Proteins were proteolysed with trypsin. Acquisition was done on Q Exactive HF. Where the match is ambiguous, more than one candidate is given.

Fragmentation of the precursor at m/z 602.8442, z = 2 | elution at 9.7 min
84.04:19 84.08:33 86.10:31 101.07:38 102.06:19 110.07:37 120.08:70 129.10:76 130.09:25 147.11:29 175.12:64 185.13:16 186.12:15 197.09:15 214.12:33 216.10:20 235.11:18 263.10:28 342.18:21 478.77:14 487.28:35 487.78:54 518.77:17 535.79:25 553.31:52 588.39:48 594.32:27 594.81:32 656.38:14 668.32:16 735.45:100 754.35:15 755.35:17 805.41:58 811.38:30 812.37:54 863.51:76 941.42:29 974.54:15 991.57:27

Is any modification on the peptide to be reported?
Negative.

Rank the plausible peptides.
VNQQFSVVKR (99%)

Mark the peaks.
175.12 [y_1], 588.39 [y_5], 735.45 [y_6], 863.51 [y_7], 991.57 [y_8], 553.31 [y_9^2], 214.12 [b_2], 342.18 [b_3], 974.54 [y_8-NH3], 487.28 [y_8-H2O^2], 487.78 [y_8-NH3^2], 197.09 [b_2-NH3], 186.12 [a_2], 235.11 [internal-FS], 84.04 [imm(Q-NH3)], 84.08 [imm(K-NH3)], 101.07 [imm(Q)], 120.08 [imm(F)]

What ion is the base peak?
m/z 735.45 is identified as y_6, representing the last 6 residues (FSVVKR), charge 1+.

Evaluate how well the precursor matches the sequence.
Theory gives m/z 602.8435; the error is then +1.2 ppm.

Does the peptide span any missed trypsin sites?
The number of missed sites is 1: after K9.